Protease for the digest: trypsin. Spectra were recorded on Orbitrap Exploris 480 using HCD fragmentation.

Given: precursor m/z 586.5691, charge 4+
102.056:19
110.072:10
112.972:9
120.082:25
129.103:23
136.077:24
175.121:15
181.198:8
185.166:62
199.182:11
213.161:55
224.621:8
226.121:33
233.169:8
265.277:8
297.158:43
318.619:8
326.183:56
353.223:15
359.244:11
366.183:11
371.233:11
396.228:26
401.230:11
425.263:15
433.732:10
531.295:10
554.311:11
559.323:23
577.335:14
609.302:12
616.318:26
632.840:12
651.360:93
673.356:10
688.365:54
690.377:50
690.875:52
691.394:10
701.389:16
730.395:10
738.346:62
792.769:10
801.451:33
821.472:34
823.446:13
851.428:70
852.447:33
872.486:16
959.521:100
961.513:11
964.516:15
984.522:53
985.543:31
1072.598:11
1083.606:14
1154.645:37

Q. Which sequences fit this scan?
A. VEHTAAELLPQAVYGLPEIHR [99%]

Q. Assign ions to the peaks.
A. 175.121 -> y(1) | 425.263 -> y(3) | 554.311 -> y(4) | 651.360 -> y(5) | 326.183 -> y(5)++ | 821.472 -> y(7) | 984.522 -> y(8) | 1083.606 -> y(9) | 1154.645 -> y(10) | 690.377 -> y(12)++ | 366.183 -> b(3) | 609.302 -> b(6) | 738.346 -> b(7) | 851.428 -> b(8) | 964.516 -> b(9) | 531.295 -> b(10)++ | 632.840 -> y(11)-H2O++ | 226.121 -> int(PQ) | 297.158 -> int(PQA) | 396.228 -> int(PQAV) | 102.056 -> E immonium | 110.072 -> H immonium | 136.077 -> Y immonium | 690.875 -> y(12)++ 13C

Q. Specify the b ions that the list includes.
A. b3, b6, b7, b8, b9 and b10.

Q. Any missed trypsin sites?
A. No missed cleavages.

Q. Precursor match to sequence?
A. Expected m/z 586.5668; deviation +3.8 ppm.